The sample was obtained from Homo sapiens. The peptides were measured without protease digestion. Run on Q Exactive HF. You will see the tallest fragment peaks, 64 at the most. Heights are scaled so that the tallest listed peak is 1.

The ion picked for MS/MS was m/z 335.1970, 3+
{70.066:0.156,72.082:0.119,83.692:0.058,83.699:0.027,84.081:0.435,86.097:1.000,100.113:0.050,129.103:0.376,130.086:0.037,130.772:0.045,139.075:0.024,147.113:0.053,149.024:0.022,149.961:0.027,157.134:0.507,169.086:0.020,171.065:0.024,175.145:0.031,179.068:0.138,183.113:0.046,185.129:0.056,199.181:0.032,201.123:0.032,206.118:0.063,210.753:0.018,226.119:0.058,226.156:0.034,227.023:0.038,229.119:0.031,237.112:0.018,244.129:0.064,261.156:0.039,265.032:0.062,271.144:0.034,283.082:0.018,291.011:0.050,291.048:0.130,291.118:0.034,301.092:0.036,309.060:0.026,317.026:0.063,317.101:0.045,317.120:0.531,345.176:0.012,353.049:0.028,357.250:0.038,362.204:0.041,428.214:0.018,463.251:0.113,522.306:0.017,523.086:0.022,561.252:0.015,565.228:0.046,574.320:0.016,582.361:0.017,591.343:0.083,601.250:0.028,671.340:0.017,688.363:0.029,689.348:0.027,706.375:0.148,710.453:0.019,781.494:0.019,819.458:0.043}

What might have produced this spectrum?
1. AILDKTTNK | 99%

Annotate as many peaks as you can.
y1+ +K: 147.113
y2+ +N: 261.156
y3+ +T: 362.204
y4+ +T: 463.251
y5+ +K: 591.343
y6+ +D: 706.375
y7+ +L: 819.458
b2+ +AI: 185.129
y1-H2O+: 129.103
y1-NH3+: 130.086
y2-NH3+: 244.129
y3-NH3+: 345.176
y5-NH3+: 574.320
y6-H2O+: 688.363
y6-NH3+: 689.348
a2+: 157.134
int. LD-CO: 201.123
int. LD: 229.119
immonium K-NH3: 84.081
immonium L/I: 86.097

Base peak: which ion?
The m/z 86.097 peak is immonium L/I, meaning the immonium ion of leucine or isoleucine.

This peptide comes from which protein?
RNA-binding motif, single-stranded-interacting protein 1 (RBMS1, P29558), residues 93 to 101; it is shared, with other genes numbering 1.